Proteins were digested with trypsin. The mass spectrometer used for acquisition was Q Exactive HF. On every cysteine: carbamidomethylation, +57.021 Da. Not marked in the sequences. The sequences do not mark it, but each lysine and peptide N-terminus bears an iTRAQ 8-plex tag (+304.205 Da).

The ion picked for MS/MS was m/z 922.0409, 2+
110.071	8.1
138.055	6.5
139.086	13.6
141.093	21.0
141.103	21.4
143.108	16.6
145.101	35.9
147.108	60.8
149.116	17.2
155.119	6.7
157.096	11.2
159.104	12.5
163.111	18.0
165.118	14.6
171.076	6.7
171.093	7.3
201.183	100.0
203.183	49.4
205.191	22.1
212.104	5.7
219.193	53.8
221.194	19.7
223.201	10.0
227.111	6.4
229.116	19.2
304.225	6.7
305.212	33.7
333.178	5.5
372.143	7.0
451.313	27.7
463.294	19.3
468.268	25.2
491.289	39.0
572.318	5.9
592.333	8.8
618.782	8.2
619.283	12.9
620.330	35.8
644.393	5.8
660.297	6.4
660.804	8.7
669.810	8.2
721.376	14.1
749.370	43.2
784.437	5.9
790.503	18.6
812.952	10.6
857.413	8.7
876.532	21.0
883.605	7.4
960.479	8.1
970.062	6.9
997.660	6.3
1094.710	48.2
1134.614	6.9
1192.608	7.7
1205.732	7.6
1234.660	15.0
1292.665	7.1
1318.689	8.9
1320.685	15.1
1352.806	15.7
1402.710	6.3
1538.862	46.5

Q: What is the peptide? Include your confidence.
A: WEEPNKK - almost certain

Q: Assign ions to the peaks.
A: 451.313 [y1], 883.605 [y2], 997.660 [y3], 1094.710 [y4], 1352.806 [y6], 491.289 [b1], 620.330 [b2], 749.370 [b3], 960.479 [b5], 1205.732 [y5-H2O], 463.294 [a1], 592.333 [a2], 721.376 [a3], 305.212 [tag ion]

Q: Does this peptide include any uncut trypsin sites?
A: No cut occurred after K6, so the count is 1.

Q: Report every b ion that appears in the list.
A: b1, b2, b3 and b5.

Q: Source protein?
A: Complement C3 (C3, A0A452DX18), residues 1221 to 1227; it is shared, with other genes numbering 11.

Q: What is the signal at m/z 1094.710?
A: The peak at m/z 1094.710 is the ion y4, which here means the last 4 residues (PNKK), charge 1+.